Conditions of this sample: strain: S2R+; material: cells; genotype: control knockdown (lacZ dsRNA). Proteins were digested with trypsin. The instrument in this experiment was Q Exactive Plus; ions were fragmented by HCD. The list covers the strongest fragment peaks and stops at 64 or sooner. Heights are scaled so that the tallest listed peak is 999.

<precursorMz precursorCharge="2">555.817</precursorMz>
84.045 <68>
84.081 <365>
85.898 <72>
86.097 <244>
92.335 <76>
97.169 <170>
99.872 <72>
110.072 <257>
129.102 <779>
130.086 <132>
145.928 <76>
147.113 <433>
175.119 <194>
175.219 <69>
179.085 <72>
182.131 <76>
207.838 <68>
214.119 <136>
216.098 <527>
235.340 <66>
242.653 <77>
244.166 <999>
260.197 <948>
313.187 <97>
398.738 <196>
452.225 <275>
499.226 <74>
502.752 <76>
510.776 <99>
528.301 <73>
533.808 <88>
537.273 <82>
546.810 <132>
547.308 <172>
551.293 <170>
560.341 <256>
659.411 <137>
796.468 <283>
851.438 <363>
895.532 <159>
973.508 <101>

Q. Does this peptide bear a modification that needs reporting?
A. Nope.

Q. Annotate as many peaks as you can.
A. 147.113 (y(1) +K), 260.197 (y(2) +L), 560.341 (y(5) +GKD), 659.411 (y(6) +V), 796.468 (y(7) +H), 398.738 (y(7) 2+), 895.532 (y(8) +V), 216.098 (b(2) +TN), 452.225 (b(4) +VH), 551.293 (b(5) +V), 851.438 (b(8) +GKD), 129.102 (y(1)-H2O), 130.086 (y(1)-NH3), 546.810 (precursor-H2O 2+), 547.308 (precursor-NH3 2+), 214.119 (int. NV), 84.081 (imm. K-NH3), 86.097 (imm. L/I), 110.072 (imm. H)

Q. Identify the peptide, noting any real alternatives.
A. TNVHVGKDLK
Probability correct: 0.99